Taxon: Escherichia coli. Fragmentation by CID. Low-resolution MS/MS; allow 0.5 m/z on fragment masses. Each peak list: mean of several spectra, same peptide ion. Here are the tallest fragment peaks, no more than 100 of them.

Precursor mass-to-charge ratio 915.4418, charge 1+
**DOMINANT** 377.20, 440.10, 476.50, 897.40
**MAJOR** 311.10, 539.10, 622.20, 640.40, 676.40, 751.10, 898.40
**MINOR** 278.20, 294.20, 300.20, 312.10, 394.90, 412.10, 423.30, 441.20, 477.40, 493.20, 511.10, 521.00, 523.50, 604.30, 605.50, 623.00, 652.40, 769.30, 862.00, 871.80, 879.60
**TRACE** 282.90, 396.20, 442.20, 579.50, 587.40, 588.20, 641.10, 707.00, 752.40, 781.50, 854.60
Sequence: Q(-17.03)QAEVTEK
How sure: 0.99
Elemental formula: C38H62N10O16 | Calculated mass: 914.4345 Da | Bonds covered: 6 of 7 | Species: Escherichia coli
Labelled peaks:
377.20  y(3)
476.50  y(4)
605.50  y(5)
676.40  y(6)
311.10  b(3)
440.10  b(4)
539.10  b(5)
640.40  b(6)
769.30  b(7)
622.20  b(6)-H2O
412.10  a(4)
511.10  a(5)
897.40  p-H2O
441.20  b(4)+i
477.40  y(4)+i